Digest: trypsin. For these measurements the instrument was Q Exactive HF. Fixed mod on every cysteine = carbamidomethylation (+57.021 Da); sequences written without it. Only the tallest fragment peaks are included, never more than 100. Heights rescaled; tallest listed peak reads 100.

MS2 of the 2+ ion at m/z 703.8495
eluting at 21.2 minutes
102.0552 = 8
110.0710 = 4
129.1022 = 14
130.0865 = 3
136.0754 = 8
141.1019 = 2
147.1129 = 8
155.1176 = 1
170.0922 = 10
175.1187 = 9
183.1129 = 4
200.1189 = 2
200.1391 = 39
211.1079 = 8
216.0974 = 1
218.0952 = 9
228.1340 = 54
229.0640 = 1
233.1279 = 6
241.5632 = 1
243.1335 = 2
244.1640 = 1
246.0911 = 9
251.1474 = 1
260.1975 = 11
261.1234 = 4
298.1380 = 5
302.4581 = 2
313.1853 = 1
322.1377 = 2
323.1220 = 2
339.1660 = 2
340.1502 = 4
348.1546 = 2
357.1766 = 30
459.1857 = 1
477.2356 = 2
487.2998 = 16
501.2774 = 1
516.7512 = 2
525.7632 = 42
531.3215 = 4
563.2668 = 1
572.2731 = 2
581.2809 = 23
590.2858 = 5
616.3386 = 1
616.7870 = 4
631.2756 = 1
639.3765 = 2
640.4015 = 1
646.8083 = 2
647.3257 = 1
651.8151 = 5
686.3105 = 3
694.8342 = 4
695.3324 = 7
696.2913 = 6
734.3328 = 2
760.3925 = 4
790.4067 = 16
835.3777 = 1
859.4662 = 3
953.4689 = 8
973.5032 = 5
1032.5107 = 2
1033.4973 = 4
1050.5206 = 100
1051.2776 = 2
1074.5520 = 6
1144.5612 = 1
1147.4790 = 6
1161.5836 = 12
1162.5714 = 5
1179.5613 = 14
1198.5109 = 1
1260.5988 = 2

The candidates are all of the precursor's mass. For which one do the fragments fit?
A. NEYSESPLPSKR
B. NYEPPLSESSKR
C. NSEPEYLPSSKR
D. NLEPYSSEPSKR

D
A count of matched b and y ions gives 3 for A, 2 for B, 2 for C and 13 for D.

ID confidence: 99%
Labelled peaks:
- y9, 1050.5206
- b2, 228.1340
- y9++, 525.7632
- a2, 200.1391
- b3, 357.1766
- y10-H2O++, 581.2809
- y4, 487.2998
- y7, 790.4067
- y10, 1179.5613
- y1, 175.1187
- b2-NH3, 211.1079
- E immonium, 102.0552
- Y immonium, 136.0754
- y8, 953.4689
- precursor-NH3++, 695.3324
- internal-PY-CO, 233.1279
- y10++, 590.2858
- internal-PY, 261.1234
- y9-NH3, 1033.4973
- b3-NH3, 340.1502
- b11++, 616.7870
- b6-H2O, 686.3105
- y8++, 477.2356
- b3-H2O, 339.1660
- internal-LE, 243.1335
- internal-PYS, 348.1546
- y9-H2O, 1032.5107
- y5, 616.3386
- internal-PSK, 313.1853